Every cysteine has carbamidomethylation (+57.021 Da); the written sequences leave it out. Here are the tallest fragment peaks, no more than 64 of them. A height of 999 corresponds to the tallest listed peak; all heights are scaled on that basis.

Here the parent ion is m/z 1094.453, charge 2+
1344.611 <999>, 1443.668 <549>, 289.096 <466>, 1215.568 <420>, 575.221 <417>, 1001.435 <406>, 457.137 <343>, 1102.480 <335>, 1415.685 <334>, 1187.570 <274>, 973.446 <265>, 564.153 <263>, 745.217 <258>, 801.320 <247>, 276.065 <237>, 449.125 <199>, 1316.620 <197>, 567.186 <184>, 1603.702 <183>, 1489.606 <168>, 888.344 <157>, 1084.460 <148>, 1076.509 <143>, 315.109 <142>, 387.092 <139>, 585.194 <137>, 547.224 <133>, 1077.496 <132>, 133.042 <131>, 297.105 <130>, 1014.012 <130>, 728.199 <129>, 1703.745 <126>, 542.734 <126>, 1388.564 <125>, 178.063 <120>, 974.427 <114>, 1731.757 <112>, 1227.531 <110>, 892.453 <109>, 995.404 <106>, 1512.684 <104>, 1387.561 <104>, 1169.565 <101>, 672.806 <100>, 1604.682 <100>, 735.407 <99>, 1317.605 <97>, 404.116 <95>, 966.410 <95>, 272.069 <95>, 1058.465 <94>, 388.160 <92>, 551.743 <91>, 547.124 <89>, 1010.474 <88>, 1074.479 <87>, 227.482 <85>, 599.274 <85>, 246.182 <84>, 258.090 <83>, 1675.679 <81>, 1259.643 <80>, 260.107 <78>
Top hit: RCEEPESLTLEVCQCDY, 99%
Mods: only the fixed ones
Molecular formula: C88H138N24O35S3
Calculated mass: 2186.8919 Da
Intensity explained: 70%
Bond coverage: 11 of 16
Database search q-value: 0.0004
Source protein: Desmoglein 3 (DSG3, E1BM91)
Species: Bos taurus
Cleavage: one end was not made by the enzyme
Peak identities:
1344.611 <999> = b11, 1443.668 <549> = b12, 289.096 <466> = internal CQ, 1215.568 <420> = b10, 575.221 <417> = b4, 1001.435 <406> = b8, 457.137 <343> = y3, 1102.480 <335> = b9, 1415.685 <334> = a12, 1187.570 <274> = a10, 973.446 <265> = unassigned, 564.153 <263> = internal CQCD, 745.217 <258> = y5, 801.320 <247> = b6, 276.065 <237> = internal CD, 449.125 <199> = internal CQC, 1316.620 <197> = unassigned, 567.186 <184> = y4-18, 1603.702 <183> = b13, 1489.606 <168> = unassigned, 888.344 <157> = b7, 1084.460 <148> = b9-18, 1076.509 <143> = unassigned, 315.109 <142> = unassigned, 387.092 <139> = unassigned, 585.194 <137> = y4, 547.224 <133> = a4, 1077.496 <132> = unassigned, 133.042 <131> = imm C(cam), 297.105 <130> = y2, 1014.012 <130> = unassigned, 728.199 <129> = y5-17, 1703.745 <126> = unassigned, 542.734 <126> = b9-18^2+, 1388.564 <125> = y11 iso1, 178.063 <120> = unassigned, 974.427 <114> = unassigned, 1731.757 <112> = b14, 1227.531 <110> = unassigned, 892.453 <109> = unassigned, 995.404 <106> = b16-17^2+, 1512.684 <104> = unassigned, 1387.561 <104> = y11, 1169.565 <101> = unassigned, 672.806 <100> = b11^2+, 1604.682 <100> = unassigned, 735.407 <99> = unassigned, 1317.605 <97> = unassigned, 404.116 <95> = unassigned, 966.410 <95> = unassigned, 272.069 <95> = unassigned, 1058.465 <94> = unassigned, 388.160 <92> = unassigned, 551.743 <91> = b9^2+, 547.124 <89> = unassigned, 1010.474 <88> = unassigned, 1074.479 <87> = a9, 227.482 <85> = unassigned, 599.274 <85> = b10-18^2+, 246.182 <84> = unassigned, 258.090 <83> = unassigned, 1675.679 <81> = unassigned, 1259.643 <80> = unassigned, 260.107 <78> = internal VC

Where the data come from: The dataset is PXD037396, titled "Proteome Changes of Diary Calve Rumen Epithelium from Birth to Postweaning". The sample comes from Bos taurus. Recorded for this sample: strain: Holstein; material: rumen epithelium. Proteins were subjected to digestion with trypsin. The instrument was Q Exactive HF, and the fragmentation method was HCD.